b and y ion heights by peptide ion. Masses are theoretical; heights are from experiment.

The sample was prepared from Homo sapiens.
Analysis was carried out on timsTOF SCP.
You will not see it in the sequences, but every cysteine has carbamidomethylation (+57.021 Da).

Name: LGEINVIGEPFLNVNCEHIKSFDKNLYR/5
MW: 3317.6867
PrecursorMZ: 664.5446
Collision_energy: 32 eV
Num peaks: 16
300.16 610 b3
413.24 275 b4
451.27 268 y3
527.28 335 b5
565.31 999 y4
626.35 154 b6
642.36 483 y10²⁺
693.40 550 y5
796.46 221 b8
808.43 449 y6
855.43 469 y13²⁺
912.45 148 y14²⁺
925.50 335 b9
1019.00 362 y16²⁺
1075.54 208 y17²⁺
1170.63 396 y9

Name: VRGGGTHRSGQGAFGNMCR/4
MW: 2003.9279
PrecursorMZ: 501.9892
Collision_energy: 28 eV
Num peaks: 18
335.15 643 y2
411.23 78 b8²⁺
427.24 478 b5
466.19 686 y3
483.25 643 b10²⁺
528.29 278 b6
547.28 191 b11²⁺
575.79 721 b12²⁺
580.23 339 y4
611.31 999 b13²⁺
637.25 773 y5
665.35 226 b7
684.85 756 b14²⁺
713.36 530 b15²⁺
770.38 434 b16²⁺
784.32 704 y6
855.36 78 y7
965.50 78 b10

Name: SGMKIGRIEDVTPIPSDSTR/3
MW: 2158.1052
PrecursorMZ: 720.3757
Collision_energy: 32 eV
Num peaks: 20
331.66 999 y6²⁺
363.20 423 y3
365.71 711 b7²⁺
487.25 432 y9²⁺
517.28 336 b5
544.28 230 b10²⁺
565.26 538 y5
574.30 471 b6
593.82 538 b11²⁺
644.34 519 b12²⁺
662.31 451 y6
715.36 913 y13²⁺
749.41 519 b14²⁺
775.39 596 y7
872.45 845 y8
878.47 509 y16²⁺
942.51 509 y17²⁺
973.49 461 y9
1072.56 490 y10
1186.62 240 b11

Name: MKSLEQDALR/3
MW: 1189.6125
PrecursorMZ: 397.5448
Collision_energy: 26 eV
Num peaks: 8
288.20 999 y2
347.17 539 b3
359.24 662 y3
460.26 674 b4
474.27 819 y4
589.30 505 b5
602.33 730 y5
931.48 517 y8

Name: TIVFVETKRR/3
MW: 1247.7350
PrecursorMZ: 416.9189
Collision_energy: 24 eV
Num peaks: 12
280.68 274 y4²⁺
331.22 117 y2
394.74 250 y6²⁺
459.77 274 b8²⁺
468.27 394 y7²⁺
517.81 999 y8²⁺
560.36 135 y4
574.35 253 y9²⁺
689.39 69 b6
689.41 138 y5
788.47 129 y6
918.53 114 b8

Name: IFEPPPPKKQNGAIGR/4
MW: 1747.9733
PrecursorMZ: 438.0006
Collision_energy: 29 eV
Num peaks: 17
232.14 344 y2
345.22 480 y3
390.20 344 b3
416.26 221 y4
422.24 902 y8²⁺
473.28 882 y5
486.29 389 y9²⁺
534.82 720 y10²⁺
583.34 999 y11²⁺
587.33 739 y6
631.87 402 y12²⁺
680.40 71 y13²⁺
715.38 675 y7
843.48 208 y8
971.57 143 y9
1068.63 357 y10
1165.68 136 y11

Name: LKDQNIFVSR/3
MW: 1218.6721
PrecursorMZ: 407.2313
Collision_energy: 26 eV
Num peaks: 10
262.15 485 y2
357.21 666 b3
361.22 999 y3
485.27 348 b4
508.29 782 y4
553.80 550 y9²⁺
599.31 427 b5
621.37 608 y5
712.40 369 b6
978.50 152 y8

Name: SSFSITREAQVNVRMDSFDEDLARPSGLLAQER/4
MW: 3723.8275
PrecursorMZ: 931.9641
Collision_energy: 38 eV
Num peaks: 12
409.17 565 b4
432.22 304 y3
522.26 543 b5
655.88 608 y12²⁺
660.83 554 b12²⁺
713.39 521 y13²⁺
777.92 803 y14²⁺
779.40 597 b7
873.48 337 y8
911.45 999 b16²⁺
952.48 695 y17²⁺
970.53 261 y9

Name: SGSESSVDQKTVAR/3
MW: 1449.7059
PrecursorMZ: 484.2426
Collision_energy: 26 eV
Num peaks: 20
232.09 369 b3
246.16 320 y2
345.22 423 y3
351.72 300 y6²⁺
361.14 315 b4
409.23 517 y7²⁺
446.27 896 y4
448.17 350 b5
458.76 359 y8²⁺
502.28 999 y9²⁺
545.80 856 y10²⁺
574.37 344 y5
610.32 738 y11²⁺
653.83 350 y12²⁺
682.34 276 y13²⁺
702.43 221 y6
817.45 551 y7
916.52 118 y8
1003.55 226 y9
1090.59 108 y10

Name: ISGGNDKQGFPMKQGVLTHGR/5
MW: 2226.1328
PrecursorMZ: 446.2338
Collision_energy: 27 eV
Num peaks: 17
232.14 190 y2
292.17 416 y5²⁺
369.20 999 y3
434.24 416 y8²⁺
470.25 591 y4
498.29 613 y9²⁺
544.24 416 b6
563.81 423 y10²⁺
583.33 635 y5
612.34 503 y11²⁺
672.33 73 b7
685.87 518 y12²⁺
714.38 306 y13²⁺
739.42 532 y7
800.39 321 b8
867.48 525 y8
995.57 182 y9